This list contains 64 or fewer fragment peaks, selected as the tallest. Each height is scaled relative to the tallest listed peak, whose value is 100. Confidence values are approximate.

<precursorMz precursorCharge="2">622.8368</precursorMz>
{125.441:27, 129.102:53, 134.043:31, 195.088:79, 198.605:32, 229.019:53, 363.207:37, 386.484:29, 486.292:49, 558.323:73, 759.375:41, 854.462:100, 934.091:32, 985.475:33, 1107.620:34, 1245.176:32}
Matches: {"HGPVPAEAPELK": "90%"}
Calculated monoisotopic mass: 1243.6561 Da | Intensity explained: 48% | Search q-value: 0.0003 | Protein: Regulating synaptic membrane exocytosis protein 1 (RIMS1, Q86UR5) | Protein positions: 454-465 | Taxon: Homo sapiens | Measured neutral mass: 1243.659 Da
Annotation: 486.29 = y4 | 854.46 = y8 | 195.09 = b2 | 759.38 = b8 | 985.48 = b10 | 129.10 = y1-18

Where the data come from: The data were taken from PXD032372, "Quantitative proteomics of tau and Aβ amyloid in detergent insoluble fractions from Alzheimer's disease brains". The sample was obtained from Homo sapiens. Recorded for this sample: material: frontal cortex; clinical group: Alzheimer's disease. The peptides come from proteins digested with trypsin. Peptides were fragmented with HCD and the spectra were recorded on Orbitrap Eclipse.